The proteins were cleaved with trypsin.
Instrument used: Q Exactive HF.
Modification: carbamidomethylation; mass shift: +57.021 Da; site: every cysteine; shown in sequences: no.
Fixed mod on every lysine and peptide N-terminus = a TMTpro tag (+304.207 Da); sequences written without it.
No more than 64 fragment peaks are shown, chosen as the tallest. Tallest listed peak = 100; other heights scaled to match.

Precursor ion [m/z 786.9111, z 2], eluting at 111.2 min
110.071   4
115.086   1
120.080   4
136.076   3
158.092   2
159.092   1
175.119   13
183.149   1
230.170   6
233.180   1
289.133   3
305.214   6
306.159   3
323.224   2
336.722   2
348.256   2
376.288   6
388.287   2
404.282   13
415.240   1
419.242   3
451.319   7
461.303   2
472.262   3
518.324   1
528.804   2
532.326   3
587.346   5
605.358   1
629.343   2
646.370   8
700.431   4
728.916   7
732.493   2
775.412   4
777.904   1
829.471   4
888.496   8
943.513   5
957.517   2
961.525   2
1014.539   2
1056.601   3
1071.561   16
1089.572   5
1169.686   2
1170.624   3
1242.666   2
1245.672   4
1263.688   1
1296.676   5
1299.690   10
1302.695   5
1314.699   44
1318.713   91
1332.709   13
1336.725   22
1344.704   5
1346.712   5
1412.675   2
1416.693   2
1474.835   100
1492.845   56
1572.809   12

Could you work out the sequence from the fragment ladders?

The precursor has m/z 786.9111 and charge 2+, which gives a neutral mass of 1571.808 Da.

Start at 19.018 (water plus a proton) and follow the y series from the C-terminus:
y1 175.119: +156.101 = R
y2 306.159: +131.040 = M
y3 419.242: +113.083 = L/I
y4 532.326: +113.084 = L/I
y5 646.370: +114.044 = N
y6 775.412: +129.042 = E
y7 888.496: +113.084 = L/I
Difference between MH+ and the last y ion: 684.32 = unidentified residues

b series | from N-terminus | start H+ (1.007):
b1 404.282: +403.275 = V with the terminal +304.21
b2 461.303: +57.021 = G
b3 518.324: +57.021 = G

The complement of y 888.496 lies 167.00 from b 518.324: S(+79.97)

Peptide matched to the spectrum: VGGS(+79.97)IENLLMR, computed mass 1571.807 Da. Note that the steps do not separate L from I.

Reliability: confident, 99%
Interpreted peaks: 175.119 y1 | 306.159 y2 | 419.242 y3 | 532.326 y4 | 646.370 y5 | 775.412 y6 | 888.496 y7 | 404.282 b1 | 461.303 b2 | 518.324 b3 | 158.092 y1-NH3 | 289.133 y2-NH3 | 629.343 y5-NH3 | 957.517 y8-H3PO4 | 1014.539 y9-H3PO4 | 1071.561 y10-H3PO4 | 587.346 b4-H3PO4 | 700.431 b5-H3PO4 | 829.471 b6-H3PO4 | 943.513 b7-H3PO4 | 1056.601 b8-H3PO4 | 1169.686 b9-H3PO4 | 376.288 a1 | 777.904 p-H2O++ | 1572.809 p | 305.214 tag ion